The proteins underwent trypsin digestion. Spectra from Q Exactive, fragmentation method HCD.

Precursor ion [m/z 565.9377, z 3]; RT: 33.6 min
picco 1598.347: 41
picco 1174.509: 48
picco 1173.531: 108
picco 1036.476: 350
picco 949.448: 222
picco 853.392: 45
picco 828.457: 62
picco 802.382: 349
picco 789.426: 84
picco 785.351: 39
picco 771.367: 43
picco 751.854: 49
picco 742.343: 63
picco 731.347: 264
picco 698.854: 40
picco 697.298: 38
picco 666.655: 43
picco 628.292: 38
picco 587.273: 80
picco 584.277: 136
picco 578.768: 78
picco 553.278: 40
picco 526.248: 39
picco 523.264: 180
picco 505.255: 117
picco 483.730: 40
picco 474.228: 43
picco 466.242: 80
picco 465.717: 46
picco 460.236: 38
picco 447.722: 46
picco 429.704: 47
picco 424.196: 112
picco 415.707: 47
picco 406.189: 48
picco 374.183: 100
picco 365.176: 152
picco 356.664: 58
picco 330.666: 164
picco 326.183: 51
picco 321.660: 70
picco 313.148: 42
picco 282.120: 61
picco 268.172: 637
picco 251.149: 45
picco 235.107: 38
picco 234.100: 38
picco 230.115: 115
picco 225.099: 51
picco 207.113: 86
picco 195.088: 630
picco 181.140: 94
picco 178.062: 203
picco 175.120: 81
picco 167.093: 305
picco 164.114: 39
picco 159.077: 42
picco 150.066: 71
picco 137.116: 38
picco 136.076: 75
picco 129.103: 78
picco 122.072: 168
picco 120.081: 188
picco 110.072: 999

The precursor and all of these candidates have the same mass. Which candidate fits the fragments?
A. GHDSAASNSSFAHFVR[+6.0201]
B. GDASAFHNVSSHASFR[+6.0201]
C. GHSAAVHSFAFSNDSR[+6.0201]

Option C: GHSAAVHSFAFSNDSR[+6.0201].

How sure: firm
Ions assigned: 110.07 Imm-H, 120.08 Imm-F, 159.08 SA internal, 164.11 y1-17, 167.09 a2, 181.14 y1, 195.09 b2, 207.11 SF-28 internal, 225.10 HS internal, 230.12 SAA internal, 235.11 SF internal, 251.15 y2-17, 268.17 y2, 282.12 b3, 321.66 b7-18^2+, 330.67 b7^2+, 365.18 b8-18^2+, 374.18 b8^2+, 406.19 b5-18, 424.20 b5, 447.72 b9^2+, 474.23 b10-18^2+, 505.26 b6-18, 523.26 b6, 578.77 y10-17^2+, 584.28 y5, 587.27 y10^2+, 628.29 y11-17^2+, 731.35 y6, 785.35 y7-17, 802.38 y7, 949.45 y8, 1036.48 y9, 1173.53 y10